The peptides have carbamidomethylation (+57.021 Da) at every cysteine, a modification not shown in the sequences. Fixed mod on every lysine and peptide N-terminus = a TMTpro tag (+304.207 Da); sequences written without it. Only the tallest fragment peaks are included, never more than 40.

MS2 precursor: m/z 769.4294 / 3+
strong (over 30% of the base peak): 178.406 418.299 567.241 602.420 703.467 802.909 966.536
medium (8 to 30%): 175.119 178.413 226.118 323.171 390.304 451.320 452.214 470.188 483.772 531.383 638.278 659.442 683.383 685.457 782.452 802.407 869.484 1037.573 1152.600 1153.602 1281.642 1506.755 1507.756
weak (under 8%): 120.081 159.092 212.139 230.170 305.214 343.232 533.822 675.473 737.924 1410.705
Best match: ILATPPQEDAPSVD(-18.01)IANIR 80%
Annotation:
| m/z | ion |
|---|---|
| 175.119 | y1 |
| 683.383 | y6 |
| 782.452 | y7 |
| 869.484 | y8 |
| 966.536 | y9 |
| 483.772 | y9^2+ |
| 1037.573 | y10 |
| 1152.600 | y11 |
| 1281.642 | y12 |
| 1506.755 | y14 |
| 802.407 | y15^2+ |
| 418.299 | b1 |
| 531.383 | b2 |
| 602.420 | b3 |
| 703.467 | b4 |
| 685.457 | b4-H2O |
| 390.304 | a1 |
| 675.473 | a4 |
| 226.118 | int(PQ) |
| 323.171 | int(PPQ) |
| 452.214 | int(PPQE) |
| 470.188 | int(PQED) |
| 567.241 | int(PPQED) |
| 638.278 | int(PPQEDA) |
| 305.214 | cleaved tag |
| 802.909 | y15^2+ 13C |
| 1153.602 | y11 13C |
| 1507.756 | y14 13C |

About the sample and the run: Derived from Homo sapiens. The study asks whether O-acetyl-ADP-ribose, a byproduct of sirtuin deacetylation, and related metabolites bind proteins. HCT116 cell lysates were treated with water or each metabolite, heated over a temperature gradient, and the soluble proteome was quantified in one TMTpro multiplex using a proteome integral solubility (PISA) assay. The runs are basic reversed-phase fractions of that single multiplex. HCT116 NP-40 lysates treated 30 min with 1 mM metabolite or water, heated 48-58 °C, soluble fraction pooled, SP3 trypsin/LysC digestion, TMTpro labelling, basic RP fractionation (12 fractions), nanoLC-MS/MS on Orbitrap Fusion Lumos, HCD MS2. Protein digestion was performed with trypsin. Setup: Orbitrap Fusion Lumos, HCD.